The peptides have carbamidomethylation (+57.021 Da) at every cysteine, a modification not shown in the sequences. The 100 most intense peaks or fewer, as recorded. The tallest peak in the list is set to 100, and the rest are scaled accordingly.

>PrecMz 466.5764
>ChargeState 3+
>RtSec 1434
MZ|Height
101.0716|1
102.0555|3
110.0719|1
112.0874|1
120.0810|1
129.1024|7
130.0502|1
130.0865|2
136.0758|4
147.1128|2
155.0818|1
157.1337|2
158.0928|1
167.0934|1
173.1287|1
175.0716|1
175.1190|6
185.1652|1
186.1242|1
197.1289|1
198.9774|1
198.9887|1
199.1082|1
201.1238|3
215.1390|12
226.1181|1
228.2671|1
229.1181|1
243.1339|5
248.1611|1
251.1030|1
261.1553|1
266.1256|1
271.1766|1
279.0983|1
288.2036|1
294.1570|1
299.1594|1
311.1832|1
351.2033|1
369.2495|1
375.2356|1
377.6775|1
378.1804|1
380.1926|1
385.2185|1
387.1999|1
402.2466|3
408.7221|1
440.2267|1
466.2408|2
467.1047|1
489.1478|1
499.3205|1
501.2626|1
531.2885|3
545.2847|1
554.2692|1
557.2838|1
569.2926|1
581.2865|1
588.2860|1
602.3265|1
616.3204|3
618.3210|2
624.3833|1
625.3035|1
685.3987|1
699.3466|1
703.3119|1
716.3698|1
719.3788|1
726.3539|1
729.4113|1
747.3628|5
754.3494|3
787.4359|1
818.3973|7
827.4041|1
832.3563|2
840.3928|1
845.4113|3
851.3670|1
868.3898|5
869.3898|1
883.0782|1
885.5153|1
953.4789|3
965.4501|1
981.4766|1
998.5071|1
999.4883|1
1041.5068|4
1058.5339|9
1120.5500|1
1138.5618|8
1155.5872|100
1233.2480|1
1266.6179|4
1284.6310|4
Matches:
1) IEPGRENAENLR (0.99)
PTMs: none
Mass error: +1.1 ppm
Intensity explained: 66%
Cleavages seen: 11 of 11
From protein: bis(5'-nucleosyl)-tetraphosphatase (symmetrical) (FUT82_07495, A0A0B7GVB8)
Peak annotations: y1 = 175.1190 | y2 = 288.2036 | y3 = 402.2466 | y4 = 531.2885 | y5 = 602.3265 | y6 = 716.3698 | y7 = 845.4113 | y8++ = 501.2626 | y9 = 1058.5339 | y10 = 1155.5872 | y11 = 1284.6310 | b2 = 243.1339 | y1-NH3 = 158.0928 | y2-NH3 = 271.1766 | y3-NH3 = 385.2185 | y6-NH3 = 699.3466 | y7-H2O = 827.4041 | y9-NH3 = 1041.5068 | y10-NH3 = 1138.5618 | y10-H2O++ = 569.2926 | y11-H2O = 1266.6179 | a2 = 215.1390 | PG internal = 155.0818 | PGR internal = 311.1832 | EPGR internal = 440.2267 | PGREN internal = 554.2692 | PGRENA internal = 625.3035 | Imm-E = 102.0555 | Imm-R-NH3 = 112.0874
Another precursor seems to contribute: IAENESLR, 2+, precursor 466.25. Ions: y3 = 375.2356 | y5 = 618.3210 | y6 = 747.3628 | y7 = 818.3973

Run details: Sample details: organism: Treponema phagedenis; material: cell pellet. The proteins were cleaved with trypsin. Spectrometer: Q Exactive.